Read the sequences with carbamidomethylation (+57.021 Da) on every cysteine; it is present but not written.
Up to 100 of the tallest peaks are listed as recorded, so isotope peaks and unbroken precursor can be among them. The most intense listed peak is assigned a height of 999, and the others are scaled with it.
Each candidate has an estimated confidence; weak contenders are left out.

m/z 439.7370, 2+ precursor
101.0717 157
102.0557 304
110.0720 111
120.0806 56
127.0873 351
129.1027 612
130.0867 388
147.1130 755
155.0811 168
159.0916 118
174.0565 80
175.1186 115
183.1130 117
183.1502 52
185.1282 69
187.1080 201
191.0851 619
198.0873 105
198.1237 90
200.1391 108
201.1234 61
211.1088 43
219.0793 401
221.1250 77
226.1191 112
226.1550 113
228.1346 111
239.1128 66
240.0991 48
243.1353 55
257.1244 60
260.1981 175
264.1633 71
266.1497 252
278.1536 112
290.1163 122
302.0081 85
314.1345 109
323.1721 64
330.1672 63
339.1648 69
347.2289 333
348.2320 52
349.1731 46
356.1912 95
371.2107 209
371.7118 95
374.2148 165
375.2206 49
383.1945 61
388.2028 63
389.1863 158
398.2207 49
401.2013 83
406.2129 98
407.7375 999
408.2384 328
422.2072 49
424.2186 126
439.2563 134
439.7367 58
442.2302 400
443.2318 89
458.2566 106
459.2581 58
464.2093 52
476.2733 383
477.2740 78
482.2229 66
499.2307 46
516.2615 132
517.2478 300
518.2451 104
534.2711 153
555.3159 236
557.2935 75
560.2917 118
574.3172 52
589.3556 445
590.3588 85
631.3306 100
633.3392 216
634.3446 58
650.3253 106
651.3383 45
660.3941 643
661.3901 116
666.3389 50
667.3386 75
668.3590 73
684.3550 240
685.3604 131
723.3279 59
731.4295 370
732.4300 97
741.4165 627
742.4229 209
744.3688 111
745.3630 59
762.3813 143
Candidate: M(ox)AALESLK, probability 99%
PTMs: oxidation on M1
Elemental formula: C37H67N9O13S
Calculated monoisotopic mass: 877.4579 Da
Cleavages seen: 7 of 7
Protein: Myomesin-1 (MYOM1, P52179)
Location: 1672-1679
Organism: Homo sapiens
Order not shown by the fragments: none
Peak labels: y1 at 147.11; y2 at 260.20; y3 at 347.23; y4 at 476.27; y5 at 589.36; y6 at 660.39; y7 at 731.43; b2 at 219.08; b3 at 290.12; y1-H2O at 129.10; y1-NH3 at 130.09; y4-H2O at 458.26; b2-CH4SO at 155.08; b3-CH4SO at 226.12; b7-CH4SO at 668.36; a2 at 191.09; p-CH4SO(2+) at 407.74; p(2+) at 439.74; internal LES at 330.17; internal ALES at 401.20; imm E at 102.06; y3 M+1 at 348.23; p-CH4SO(2+) M+1 at 408.24; y4-H2O M+1 at 459.26; y4 M+1 at 477.27; y5 M+1 at 590.36; y7 M+1 at 732.43
Likely interfering peptide: KPDTIEVQQMK (3+, m/z 439.57): b2 at 226.16; y2 at 278.15; y3 at 406.21; b4 at 442.23; y4 at 534.27; b5 at 555.32; y5 at 633.34; b6 at 684.36; y6 at 762.38

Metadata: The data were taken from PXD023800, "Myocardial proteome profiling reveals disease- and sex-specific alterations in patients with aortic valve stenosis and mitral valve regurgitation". The biological material was derived from Homo sapiens. Sample details: run type: pooled QC; method: Q Exactive HF-X, label-free data-dependent acquisition, unfractionated. The protein sample was treated with trypsin for digestion. Fragmented by HCD.